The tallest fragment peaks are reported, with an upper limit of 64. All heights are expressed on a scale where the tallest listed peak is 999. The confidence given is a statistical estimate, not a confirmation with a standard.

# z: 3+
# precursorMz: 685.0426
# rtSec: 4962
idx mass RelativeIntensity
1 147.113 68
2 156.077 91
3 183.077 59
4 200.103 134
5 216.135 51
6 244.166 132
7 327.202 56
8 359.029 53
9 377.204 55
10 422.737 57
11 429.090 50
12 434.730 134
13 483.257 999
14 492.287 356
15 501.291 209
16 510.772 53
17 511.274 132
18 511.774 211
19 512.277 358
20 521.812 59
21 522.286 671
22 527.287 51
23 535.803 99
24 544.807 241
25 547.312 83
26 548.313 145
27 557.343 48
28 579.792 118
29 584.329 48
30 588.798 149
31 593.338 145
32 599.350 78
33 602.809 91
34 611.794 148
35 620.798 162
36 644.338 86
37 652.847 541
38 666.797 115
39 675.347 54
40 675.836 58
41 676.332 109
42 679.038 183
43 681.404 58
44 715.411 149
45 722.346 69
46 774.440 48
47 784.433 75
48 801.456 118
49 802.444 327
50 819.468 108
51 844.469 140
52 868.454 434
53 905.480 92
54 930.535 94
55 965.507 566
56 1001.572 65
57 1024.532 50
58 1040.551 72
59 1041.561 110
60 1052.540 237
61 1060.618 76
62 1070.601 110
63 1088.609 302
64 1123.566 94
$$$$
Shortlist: {"SLRSISASKASPPGDLQNPK": "confident"}
PTMs: none; Formula: C87H149N27O30; Monoisotopic mass: 2052.0964 Da; Precursor mass error: +4.7 ppm; Intensity explained: 53%; Bond coverage: 11 of 19; Protein: DNA fragmentation factor subunit alpha (DFFA, O00273); Taxon: Homo sapiens; Precursor neutral mass: 2052.106 Da
Marked peaks:
147.113 → y1
244.166 → y2
599.350 → y5
868.454 → y8
434.730 → y8^2+
965.507 → y9
483.257 → y9^2+
1052.540 → y10
1123.566 → y11
557.343 → b5
715.411 → b7
802.444 → b8
930.535 → b9
1001.572 → b10
501.291 → b10^2+
1088.609 → b11
544.807 → b11^2+
593.338 → b12^2+
784.433 → b16^2+
905.480 → b18^2+
492.287 → b10-H2O^2+
1070.601 → b11-H2O
535.803 → b11-H2O^2+
584.329 → b12-H2O^2+
1060.618 → a11
679.038 → parent-H2O^3+
216.135 → SK internal

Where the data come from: Derived from Homo sapiens. Which fragmentation method? HCD.